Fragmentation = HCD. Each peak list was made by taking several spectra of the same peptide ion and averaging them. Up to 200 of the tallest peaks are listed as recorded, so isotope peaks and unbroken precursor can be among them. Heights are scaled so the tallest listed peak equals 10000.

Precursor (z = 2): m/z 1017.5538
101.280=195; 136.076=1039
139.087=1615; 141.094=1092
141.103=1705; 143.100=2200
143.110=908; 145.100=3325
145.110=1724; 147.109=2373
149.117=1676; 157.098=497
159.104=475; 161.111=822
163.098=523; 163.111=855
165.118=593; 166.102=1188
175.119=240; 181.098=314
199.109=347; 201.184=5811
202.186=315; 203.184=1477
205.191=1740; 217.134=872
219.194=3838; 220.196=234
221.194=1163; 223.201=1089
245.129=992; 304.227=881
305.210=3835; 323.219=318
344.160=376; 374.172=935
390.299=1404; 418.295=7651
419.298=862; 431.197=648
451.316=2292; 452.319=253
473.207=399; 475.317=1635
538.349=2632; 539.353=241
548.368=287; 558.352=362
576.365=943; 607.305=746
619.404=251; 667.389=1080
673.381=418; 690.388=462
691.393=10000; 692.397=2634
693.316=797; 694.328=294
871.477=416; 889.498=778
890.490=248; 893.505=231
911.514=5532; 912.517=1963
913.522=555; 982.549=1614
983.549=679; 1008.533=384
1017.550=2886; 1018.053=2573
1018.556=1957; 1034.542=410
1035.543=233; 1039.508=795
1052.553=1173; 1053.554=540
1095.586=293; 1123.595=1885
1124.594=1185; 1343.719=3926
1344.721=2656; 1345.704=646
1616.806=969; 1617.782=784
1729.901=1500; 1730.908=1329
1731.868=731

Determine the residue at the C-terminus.
K, that is, lysine.

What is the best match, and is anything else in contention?
(+304.21)-IGTDPTYAPFESK(+304.21)
Reliability: 99%
Other contenders: -

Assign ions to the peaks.
b4 691.393, b1 418.295, y5 911.514, y9 1343.719, cleaved tag 305.210, p^2 1017.550, y9 iso1 1344.721, b4 iso1 692.397, y2 538.349, p^2 iso1 1018.053, y1 451.316, y5 iso1 912.517, p^2 iso2 1018.556, b8 1123.595, b2 475.317, y6 982.549, a1 390.299, b8 iso1 1124.594, b7 1052.553, y3 667.389, immonium Y 136.076, internal PF 245.129, y12 1616.806, b3 576.365, internal PFE 374.172, internal PF-CO 217.134, b1 iso1 419.298, b6 889.498, y6 iso1 983.549, y9 iso2 1345.704, y5 iso2 913.522, b7 iso1 1053.554, b4-H2O 673.381, b6-H2O 871.477, b7-H2O 1034.542, b3-H2O 558.352, internal PT 199.109, internal PT-H2O 181.098, a8 1095.586, a3 548.368, y1 iso1 452.319, b6 iso1 890.490, y2 iso1 539.353, b7-H2O iso1 1035.543, y5-H2O 893.505